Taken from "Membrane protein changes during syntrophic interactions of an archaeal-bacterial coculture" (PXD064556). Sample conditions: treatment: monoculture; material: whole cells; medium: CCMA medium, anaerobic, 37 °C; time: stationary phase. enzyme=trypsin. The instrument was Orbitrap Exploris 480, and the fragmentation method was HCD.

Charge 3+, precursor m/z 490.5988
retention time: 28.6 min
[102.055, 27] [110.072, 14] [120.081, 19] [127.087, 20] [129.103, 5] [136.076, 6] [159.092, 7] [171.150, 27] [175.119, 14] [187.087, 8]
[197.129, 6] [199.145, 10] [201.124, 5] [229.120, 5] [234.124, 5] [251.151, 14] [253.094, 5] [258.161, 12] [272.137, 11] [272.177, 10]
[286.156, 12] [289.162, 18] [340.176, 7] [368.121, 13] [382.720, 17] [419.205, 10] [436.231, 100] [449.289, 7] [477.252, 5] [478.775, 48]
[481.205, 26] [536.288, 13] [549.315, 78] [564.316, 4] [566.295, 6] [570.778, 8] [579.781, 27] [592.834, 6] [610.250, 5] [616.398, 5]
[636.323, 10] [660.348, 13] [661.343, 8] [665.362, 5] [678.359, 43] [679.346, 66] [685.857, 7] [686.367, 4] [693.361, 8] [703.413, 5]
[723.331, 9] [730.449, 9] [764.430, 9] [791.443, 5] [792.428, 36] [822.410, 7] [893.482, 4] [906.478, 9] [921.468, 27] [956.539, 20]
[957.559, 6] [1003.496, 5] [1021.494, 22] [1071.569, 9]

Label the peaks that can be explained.
y1 +R (175.12); y2 +N (289.16); y3 +F (436.23); y4 +I (549.32); y5 +E (678.36); y6 +I (791.44); y7 +D (906.48); y8 +D (1021.49); y9 2+ +H (579.78); y10 2+ +L (636.32); y11 2+ +V (685.86); b2 +VV (199.15); b4 +LH (449.29); b5 +D (564.32); b6 +D (679.35); b6 2+ (340.18); b7 +I (792.43); b8 +E (921.47); y2-NH3 (272.14); y3-NH3 (419.21); y5-H2O (660.35); y8-H2O (1003.50); y9-H2O 2+ (570.78); a2 (171.15); a7 (764.43); int. DI-CO (201.12); int. DI (229.12); int. LH (251.15); int. HD (253.09); int. HDD (368.12); int. LHDD (481.21); immonium E (102.06); immonium H (110.07); immonium F (120.08)

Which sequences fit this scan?
VVLHDDIEIFNR
Estimated confidence: 99%